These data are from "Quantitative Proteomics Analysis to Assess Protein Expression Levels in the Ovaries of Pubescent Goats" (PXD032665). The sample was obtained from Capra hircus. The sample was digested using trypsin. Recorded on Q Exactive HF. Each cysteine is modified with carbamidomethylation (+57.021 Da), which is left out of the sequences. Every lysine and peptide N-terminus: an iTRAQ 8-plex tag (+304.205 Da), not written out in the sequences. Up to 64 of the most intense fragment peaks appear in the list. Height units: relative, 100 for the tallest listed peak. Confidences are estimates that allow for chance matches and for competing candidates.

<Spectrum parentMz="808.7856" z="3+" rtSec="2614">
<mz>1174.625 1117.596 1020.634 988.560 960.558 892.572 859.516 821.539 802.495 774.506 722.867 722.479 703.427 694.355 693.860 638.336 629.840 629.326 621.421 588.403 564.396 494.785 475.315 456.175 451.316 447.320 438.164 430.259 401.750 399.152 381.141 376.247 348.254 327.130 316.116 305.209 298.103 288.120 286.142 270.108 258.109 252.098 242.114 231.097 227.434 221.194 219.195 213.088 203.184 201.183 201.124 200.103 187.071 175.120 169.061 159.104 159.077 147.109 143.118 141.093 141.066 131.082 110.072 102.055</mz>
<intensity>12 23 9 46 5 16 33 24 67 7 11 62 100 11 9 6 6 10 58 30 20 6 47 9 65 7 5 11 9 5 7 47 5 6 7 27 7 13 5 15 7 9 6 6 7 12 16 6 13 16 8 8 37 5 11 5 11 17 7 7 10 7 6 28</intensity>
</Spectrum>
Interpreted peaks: 102.055: imm(E), 131.082: GT-CO internal, 141.066: GT-H2O internal, 159.077: GT internal, 169.061: GE-H2O internal, 187.071: GE internal, 200.103: GAA internal, 201.124: VT internal, 213.088: TE-H2O internal, 231.097: TE internal, 258.109: EGA internal, 270.108: EGT-H2O internal, 288.120: EGT internal, 348.254: a1, 376.247: b1, 447.320: a2, 451.316: y1, 475.315: b2, 564.396: y2, 588.403: b3, 621.421: y3, 703.427: b4, 722.479: y4, 802.495: b5, 821.539: y5, 859.516: b6, 892.572: y6, 960.558: a7, 988.560: b7, 1020.634: y8, 1117.596: b8, 1174.625: b9
Suggested sequence: AVLDVGEEGTEGAAVTGIK
ID confidence: confident, 99%
Modifications: only the fixed ones; Calculated monoisotopic mass: 2423.3369 Da; Precursor error: -0.8 ppm; Share of listed intensity explained: 74%; Bond coverage: 16 of 18; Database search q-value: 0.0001; Measured neutral mass: 2423.335 Da; Residues whose order the peaks leave open: T10-E11, G12-A13